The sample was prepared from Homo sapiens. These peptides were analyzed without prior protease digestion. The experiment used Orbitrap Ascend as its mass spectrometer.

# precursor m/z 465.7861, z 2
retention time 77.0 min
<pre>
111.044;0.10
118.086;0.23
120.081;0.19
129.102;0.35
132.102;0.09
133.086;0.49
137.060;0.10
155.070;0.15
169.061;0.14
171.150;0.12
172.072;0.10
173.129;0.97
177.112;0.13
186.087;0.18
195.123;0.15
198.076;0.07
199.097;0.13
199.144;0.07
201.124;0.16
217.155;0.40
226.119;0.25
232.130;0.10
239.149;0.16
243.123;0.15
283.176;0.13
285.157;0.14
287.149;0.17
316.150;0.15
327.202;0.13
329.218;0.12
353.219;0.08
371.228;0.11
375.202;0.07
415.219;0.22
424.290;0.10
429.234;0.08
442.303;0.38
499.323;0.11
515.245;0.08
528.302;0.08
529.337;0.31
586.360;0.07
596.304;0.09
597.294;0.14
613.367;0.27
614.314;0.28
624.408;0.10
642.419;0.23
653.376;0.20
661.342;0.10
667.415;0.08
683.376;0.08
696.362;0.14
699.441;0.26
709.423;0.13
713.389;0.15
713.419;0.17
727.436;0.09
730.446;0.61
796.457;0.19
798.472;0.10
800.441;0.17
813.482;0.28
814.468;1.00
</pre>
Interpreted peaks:
* 118.086 = y(1)
* 173.129 = a(2)
* 201.124 = b(2)
* 232.130 = y(2)
* 285.157 = int IGN
* 329.218 = b(3)
* 371.228 = int ISIG
* 424.290 = b(4)-18
* 442.303 = b(4)
* 529.337 = b(5)
* 624.408 = b(6)-18
* 642.419 = b(6)
* 699.441 = b(7)
* 713.419 = y(7)-17
* 730.446 = y(7)
* 796.457 = b(8)-17
* 813.482 = b(8)
Peptide call: SLKISIGNV
Posterior probability: 99%
Modified residues: none | Elemental formula: C41H75N11O13 | Calculated monoisotopic mass: 929.5546 Da | Error: +3.3 ppm | Bonds covered: 7 of 8 | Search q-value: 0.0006 | Neutral mass: 929.558 Da | Residues whose order the peaks leave open: S1-L2